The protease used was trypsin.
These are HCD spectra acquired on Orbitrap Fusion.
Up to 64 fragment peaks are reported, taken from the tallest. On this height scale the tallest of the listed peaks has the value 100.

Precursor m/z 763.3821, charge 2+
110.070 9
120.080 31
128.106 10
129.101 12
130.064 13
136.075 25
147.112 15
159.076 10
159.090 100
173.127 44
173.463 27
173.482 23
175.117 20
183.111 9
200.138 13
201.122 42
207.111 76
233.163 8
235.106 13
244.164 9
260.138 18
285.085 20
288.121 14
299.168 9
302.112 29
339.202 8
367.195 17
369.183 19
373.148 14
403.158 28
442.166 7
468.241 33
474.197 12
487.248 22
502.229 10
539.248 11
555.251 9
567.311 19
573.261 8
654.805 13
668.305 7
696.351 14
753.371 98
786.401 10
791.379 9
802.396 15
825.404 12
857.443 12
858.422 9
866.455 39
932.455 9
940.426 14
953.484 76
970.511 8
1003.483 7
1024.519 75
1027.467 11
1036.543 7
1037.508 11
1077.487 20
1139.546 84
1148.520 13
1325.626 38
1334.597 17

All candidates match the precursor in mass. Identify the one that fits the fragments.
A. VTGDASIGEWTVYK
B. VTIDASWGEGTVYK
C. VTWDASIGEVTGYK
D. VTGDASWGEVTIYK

C

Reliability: 99%
What each peak is:
- y1, 147.112
- y3, 367.195
- y4, 468.241
- y5, 567.311
- y6, 696.351
- y7, 753.371
- y8, 866.455
- y9, 953.484
- y10, 1024.519
- y11, 1139.546
- y12, 1325.626
- b2, 201.122
- b4, 502.229
- b5, 573.261
- y1-18, 129.101
- y12-17(2+), 654.805
- b2-18, 183.111
- b5-18, 555.251
- a2, 173.127
- internal AS, 159.076
- internal WD, 302.112
- internal WDA, 373.148
- internal TWD, 403.158
- internal TWDA, 474.197
- Imm-Y, 136.075
- Imm-W, 159.090